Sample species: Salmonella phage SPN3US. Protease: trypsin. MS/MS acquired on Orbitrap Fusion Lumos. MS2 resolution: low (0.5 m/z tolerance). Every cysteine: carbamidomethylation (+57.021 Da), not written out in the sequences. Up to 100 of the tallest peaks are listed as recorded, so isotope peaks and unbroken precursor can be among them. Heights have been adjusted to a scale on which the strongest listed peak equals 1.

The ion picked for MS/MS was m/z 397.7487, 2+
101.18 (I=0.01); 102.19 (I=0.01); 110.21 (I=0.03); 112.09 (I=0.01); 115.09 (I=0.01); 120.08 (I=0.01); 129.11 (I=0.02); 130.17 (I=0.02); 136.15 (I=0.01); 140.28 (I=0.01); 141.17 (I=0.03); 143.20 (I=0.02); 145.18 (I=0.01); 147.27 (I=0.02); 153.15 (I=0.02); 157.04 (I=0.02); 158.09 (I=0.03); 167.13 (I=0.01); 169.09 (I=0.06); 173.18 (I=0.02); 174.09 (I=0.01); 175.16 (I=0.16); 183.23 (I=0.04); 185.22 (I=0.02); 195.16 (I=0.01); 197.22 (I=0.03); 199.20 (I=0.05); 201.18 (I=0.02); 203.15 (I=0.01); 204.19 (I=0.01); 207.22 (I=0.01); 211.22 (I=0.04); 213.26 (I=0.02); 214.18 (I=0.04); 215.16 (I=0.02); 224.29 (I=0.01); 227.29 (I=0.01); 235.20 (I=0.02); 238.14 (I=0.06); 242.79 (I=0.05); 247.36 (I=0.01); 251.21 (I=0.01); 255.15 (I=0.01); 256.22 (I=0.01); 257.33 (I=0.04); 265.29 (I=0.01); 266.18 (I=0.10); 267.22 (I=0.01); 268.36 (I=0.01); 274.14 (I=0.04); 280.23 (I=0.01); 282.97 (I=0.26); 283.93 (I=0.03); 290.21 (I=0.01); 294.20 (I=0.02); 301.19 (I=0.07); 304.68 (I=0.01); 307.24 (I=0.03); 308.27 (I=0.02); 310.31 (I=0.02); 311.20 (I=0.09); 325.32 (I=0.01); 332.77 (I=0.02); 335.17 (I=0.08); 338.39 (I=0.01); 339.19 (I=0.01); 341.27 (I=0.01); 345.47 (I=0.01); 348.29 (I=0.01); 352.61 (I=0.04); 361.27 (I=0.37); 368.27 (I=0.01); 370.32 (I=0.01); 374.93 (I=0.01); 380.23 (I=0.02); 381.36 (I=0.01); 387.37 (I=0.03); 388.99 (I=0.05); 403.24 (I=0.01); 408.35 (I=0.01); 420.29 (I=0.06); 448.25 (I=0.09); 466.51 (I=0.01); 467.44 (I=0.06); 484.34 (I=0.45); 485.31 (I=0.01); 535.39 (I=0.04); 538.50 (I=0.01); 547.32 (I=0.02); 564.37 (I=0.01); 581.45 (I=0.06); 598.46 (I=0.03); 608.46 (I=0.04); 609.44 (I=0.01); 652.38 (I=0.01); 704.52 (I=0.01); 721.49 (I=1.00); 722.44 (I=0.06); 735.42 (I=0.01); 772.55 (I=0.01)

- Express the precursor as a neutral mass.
  Neutral mass = 2 × (m/z − 1.00728) = 793.483 Da.

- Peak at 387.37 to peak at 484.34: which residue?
  The residue matching the gap of 96.97 is proline (P), residue mass 97.05.

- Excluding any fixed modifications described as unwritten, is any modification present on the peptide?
  Yes. The peptide carries the following: an acetaldehyde adduct on the N-terminus.

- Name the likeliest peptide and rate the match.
  1. (+26)-NGIPLVR [good, 85%]

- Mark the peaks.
  141.17: b1; 158.09: y1-NH3; 175.16: y1; 274.14: y2; 282.97: a3; 294.20: b3-NH3; 311.20: b3; 380.23: a4; 387.37: y3; 484.34: y4; 485.31: y4 isotope